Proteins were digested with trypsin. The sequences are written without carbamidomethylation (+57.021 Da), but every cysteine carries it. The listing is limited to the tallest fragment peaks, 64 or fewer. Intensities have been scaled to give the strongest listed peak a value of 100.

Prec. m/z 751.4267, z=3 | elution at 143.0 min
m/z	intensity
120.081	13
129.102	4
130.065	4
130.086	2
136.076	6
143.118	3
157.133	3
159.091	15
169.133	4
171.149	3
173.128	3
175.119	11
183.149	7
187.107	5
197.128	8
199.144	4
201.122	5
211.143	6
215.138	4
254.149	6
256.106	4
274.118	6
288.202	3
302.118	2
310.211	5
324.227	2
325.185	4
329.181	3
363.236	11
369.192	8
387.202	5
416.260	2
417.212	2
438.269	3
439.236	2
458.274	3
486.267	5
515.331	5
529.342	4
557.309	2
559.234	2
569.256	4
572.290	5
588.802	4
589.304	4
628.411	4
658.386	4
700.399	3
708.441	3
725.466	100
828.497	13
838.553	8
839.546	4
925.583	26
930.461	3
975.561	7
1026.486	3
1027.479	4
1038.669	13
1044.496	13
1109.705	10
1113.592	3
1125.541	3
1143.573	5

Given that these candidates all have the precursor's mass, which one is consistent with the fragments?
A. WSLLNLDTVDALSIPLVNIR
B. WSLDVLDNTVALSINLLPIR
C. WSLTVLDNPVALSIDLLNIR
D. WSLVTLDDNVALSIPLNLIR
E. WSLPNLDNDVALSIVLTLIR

D
Tally of matched b and y ions: 4 for A, 12 for B, 7 for C, 17 for D and 4 for E.

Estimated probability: 0.99
Annotated peaks:
m/z 159.091: imm W
m/z 173.128: int. SL-CO
m/z 175.119: y1
m/z 183.149: int. IP-CO
m/z 197.128: int. TL-H2O
m/z 201.122: int. SL
m/z 211.143: int. IP
m/z 215.138: int. TL
m/z 256.106: b2-H2O
m/z 274.118: b2
m/z 288.202: y2
m/z 324.227: int. IPL
m/z 325.185: int. PLN
m/z 363.236: y6^2
m/z 369.192: b3-H2O
m/z 387.202: b3
m/z 438.269: int. IPLN
m/z 458.274: a4
m/z 486.267: b4
m/z 515.331: y4
m/z 628.411: y5
m/z 700.399: b6
m/z 708.441: y6-NH3
m/z 725.466: y6
m/z 838.553: y7
m/z 925.583: y8
m/z 930.461: b8
m/z 1026.486: b9-H2O
m/z 1027.479: b9-NH3
m/z 1038.669: y9
m/z 1044.496: b9
m/z 1109.705: y10
m/z 1125.541: b10-H2O
m/z 1143.573: b10
Probably mixed in: DVPVIPLDQDWFGLELQLR/3 at m/z 751.74, with y3 416.260, y4 529.342, y5 658.386, y7 828.497, y8 975.561